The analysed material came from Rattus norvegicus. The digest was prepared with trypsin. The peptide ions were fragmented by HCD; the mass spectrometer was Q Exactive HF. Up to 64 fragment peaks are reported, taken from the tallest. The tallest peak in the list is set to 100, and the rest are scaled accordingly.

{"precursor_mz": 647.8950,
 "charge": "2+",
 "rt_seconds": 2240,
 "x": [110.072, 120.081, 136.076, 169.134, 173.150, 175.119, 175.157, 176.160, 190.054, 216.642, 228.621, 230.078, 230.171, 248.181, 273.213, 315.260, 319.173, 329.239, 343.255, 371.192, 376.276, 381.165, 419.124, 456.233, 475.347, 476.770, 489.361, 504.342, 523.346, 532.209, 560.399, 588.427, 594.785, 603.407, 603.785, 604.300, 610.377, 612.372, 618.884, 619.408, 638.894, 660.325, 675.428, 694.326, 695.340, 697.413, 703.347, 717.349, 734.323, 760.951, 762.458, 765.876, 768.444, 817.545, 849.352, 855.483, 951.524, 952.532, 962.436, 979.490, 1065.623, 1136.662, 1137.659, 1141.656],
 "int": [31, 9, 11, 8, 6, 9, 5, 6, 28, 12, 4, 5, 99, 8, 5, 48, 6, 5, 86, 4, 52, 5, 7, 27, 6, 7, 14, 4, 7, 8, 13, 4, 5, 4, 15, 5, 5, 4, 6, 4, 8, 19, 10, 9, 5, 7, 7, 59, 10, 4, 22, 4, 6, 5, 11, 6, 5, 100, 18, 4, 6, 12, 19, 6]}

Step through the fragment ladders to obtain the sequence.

At charge 2+, a precursor m/z of 647.8950 gives a neutral mass of 1293.775 Da.

y ions read from the C-terminal end; the starting point is water plus a proton (19.018):
y1 376.276: +357.258 = K(+229.16)
y2 523.346: +147.070 = F
y3 610.377: +87.031 = S
y4 697.413: +87.036 = S
y5 768.444: +71.031 = A
y6 855.483: +87.039 = S
y7 952.532: +97.049 = P
The gap from the last y ion to the whole peptide (MH+) is 342.25, which corresponds to L/I with the terminal +229.16

Peptide: (+229.16)-IPSASSFK(+229.16) | calculated mass: 1293.770 Da. The masses do not tell L from I, so that choice is not read from the ladders.

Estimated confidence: 99%
Annotation: y1 = 376.276, y2 = 523.346, y3 = 610.377, y4 = 697.413, y5 = 768.444, y6 = 855.483, y7 = 952.532, y7(2+) = 476.770, b1 = 343.255, a1 = 315.260, p-H2O(2+) = 638.894, Imm-F = 120.081, whole tag = 230.171
Further peaks fit a co-eluting peptide: (+229.16)-DSFDDRGPSLNPVLDYDHGSR [z=4] - y1 = 175.119, y3 = 319.173, y4 = 456.233, b4 = 694.326, y6 = 734.323, y7 = 849.352, y8 = 962.436